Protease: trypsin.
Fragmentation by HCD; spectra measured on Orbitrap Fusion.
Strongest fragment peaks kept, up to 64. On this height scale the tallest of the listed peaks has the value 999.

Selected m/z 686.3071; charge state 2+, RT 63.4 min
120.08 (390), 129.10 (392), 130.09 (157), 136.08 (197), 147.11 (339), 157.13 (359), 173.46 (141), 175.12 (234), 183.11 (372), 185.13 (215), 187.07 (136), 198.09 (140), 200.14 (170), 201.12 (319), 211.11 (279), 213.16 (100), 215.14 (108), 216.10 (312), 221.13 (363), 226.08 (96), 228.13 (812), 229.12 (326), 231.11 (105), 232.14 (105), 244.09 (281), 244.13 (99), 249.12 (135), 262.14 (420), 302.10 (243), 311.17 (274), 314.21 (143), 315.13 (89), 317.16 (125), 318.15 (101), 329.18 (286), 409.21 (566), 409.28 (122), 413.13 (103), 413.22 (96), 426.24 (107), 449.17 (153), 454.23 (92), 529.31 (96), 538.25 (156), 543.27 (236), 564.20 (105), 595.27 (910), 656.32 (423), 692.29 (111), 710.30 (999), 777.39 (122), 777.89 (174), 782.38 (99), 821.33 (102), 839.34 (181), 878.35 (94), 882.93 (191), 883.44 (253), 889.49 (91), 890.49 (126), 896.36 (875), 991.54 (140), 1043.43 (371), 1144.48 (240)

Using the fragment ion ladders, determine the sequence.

Neutral precursor mass: 1370.600 Da, from m/z 686.3071 at charge 2+.

y series, read from the C-terminus, beginning at water plus a proton (19.018):
y1 147.11: +128.09 = K
y2 262.14: +115.03 = D
y3 409.21: +147.07 = F
y4 538.25: +129.04 = E
y5 595.27: +57.02 = G
y6 710.30: +115.03 = a mass that would fit D
y7 839.34: +129.04 = E
y8 896.36: +57.02 = G
y9 1043.43: +147.07 = F
y10 1144.48: +101.05 = T
From the last y ion up to MH+: 227.13 = a gap that may be A + R, or L/I + N, or Q + V (this step gives no order)

b series read N-terminus first; origin at a proton (1.007):
b2 228.13: +227.12 = a gap that may be A + R, or L/I + N, or Q + V (this step gives no order)
b3 329.18: +101.05 = T

Partial sequence: [227.12 Da]TFGE[115.03 Da]GEFDK.

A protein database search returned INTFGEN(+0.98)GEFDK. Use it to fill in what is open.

227.12: IN, 227.127 by calculation
115.03: N(+0.98), 115.027 by calculation
Calculated mass 1370.599 Da; observed 1370.600 Da.

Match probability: 99%
Peaks accounted for: [(147.11, "y1"), (262.14, "y2"), (409.21, "y3"), (538.25, "y4"), (595.27, "y5"), (710.30, "y6"), (839.34, "y7"), (896.36, "y8"), (1043.43, "y9"), (1144.48, "y10"), (228.13, "b2"), (329.18, "b3"), (129.10, "y1-H2O"), (130.09, "y1-NH3"), (244.13, "y2-H2O"), (692.29, "y6-H2O"), (821.33, "y7-H2O"), (878.35, "y8-H2O"), (211.11, "b2-NH3"), (311.17, "b3-H2O"), (200.14, "a2"), (187.07, "int. GE"), (198.09, "int. NT-H2O"), (216.10, "int. NT"), (221.13, "int. TF-CO"), (231.11, "int. TF-H2O"), (249.12, "int. TF"), (302.10, "int. GEN(+0.98)"), (449.17, "int. FGEN(+0.98)"), (120.08, "imm F")]